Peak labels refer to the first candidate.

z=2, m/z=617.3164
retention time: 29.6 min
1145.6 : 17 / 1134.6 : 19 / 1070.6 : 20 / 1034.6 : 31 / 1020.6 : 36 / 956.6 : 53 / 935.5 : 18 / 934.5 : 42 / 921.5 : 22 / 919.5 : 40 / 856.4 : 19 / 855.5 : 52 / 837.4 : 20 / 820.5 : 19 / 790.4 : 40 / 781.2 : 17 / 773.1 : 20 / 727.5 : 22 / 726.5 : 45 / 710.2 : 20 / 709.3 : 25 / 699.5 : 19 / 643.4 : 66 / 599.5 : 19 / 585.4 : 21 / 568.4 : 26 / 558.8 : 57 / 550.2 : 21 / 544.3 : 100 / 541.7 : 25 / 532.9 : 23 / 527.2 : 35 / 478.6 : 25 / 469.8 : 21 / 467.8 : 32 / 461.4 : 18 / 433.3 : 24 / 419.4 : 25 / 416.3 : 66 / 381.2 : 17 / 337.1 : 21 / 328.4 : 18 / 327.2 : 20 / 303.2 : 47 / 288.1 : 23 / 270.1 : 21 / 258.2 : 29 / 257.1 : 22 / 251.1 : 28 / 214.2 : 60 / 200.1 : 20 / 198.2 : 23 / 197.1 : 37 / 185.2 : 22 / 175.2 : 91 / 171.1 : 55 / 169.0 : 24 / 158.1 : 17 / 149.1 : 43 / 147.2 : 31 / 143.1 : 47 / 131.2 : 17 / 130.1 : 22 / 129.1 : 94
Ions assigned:
mz,ion
175.2,y1
303.2,y2
416.3,y3
544.3,y4
643.4,y5
790.4,y6
919.5,y7
1020.6,y8
1134.6,y9
214.2,b2
158.1,y1-17
197.1,b2-17
Peptide candidates:
1) VNTEM(ox)VQLQR - confident, 99%
PTMs: oxidation on M5
Intensity explained: 30%
Bonds covered: 9 of 9
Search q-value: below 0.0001
Protein: Ferredoxin-dependent glutamate synthase 1 (MSMEG_3225, A0QXA1)

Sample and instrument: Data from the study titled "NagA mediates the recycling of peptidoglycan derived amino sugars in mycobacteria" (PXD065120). Species of origin: Mycolicibacterium smegmatis. Cleavage enzyme: trypsin. Mass spectrometer used: Orbitrap Fusion. Expect fragment mass errors of up to 0.5 m/z.